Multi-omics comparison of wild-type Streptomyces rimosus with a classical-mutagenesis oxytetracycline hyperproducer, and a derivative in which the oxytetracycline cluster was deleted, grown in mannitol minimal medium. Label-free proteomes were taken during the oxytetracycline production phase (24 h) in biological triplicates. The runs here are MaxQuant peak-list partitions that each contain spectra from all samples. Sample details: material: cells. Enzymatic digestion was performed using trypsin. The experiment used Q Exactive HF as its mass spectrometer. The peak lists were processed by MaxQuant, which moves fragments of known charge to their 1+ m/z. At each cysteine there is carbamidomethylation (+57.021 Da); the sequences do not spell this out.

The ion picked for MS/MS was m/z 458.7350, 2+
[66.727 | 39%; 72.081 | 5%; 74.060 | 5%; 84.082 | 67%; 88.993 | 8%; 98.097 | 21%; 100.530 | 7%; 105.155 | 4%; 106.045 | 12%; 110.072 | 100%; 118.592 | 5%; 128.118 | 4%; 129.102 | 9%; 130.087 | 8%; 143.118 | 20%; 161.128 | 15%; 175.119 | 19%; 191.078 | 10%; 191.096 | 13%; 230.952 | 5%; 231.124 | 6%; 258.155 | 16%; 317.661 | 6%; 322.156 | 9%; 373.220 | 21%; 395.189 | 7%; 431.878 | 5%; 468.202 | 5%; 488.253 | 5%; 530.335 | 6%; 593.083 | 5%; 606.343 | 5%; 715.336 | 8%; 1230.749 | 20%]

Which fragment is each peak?
y1 at 175.12; y3 at 373.22; y4 at 488.25; y2-H2O at 258.16; imm(T) at 74.06; imm(K-NH3) at 84.08; imm(H) at 110.07

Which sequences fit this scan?
KHYDPTR
ID confidence: 95%
Next best: n/a

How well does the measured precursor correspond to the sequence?
The theoretical m/z is 458.7354, which gives an error of -0.9 ppm.

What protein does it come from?
Protease 3 (ptrA2, A0ABY3YWZ9), residues 210 to 216.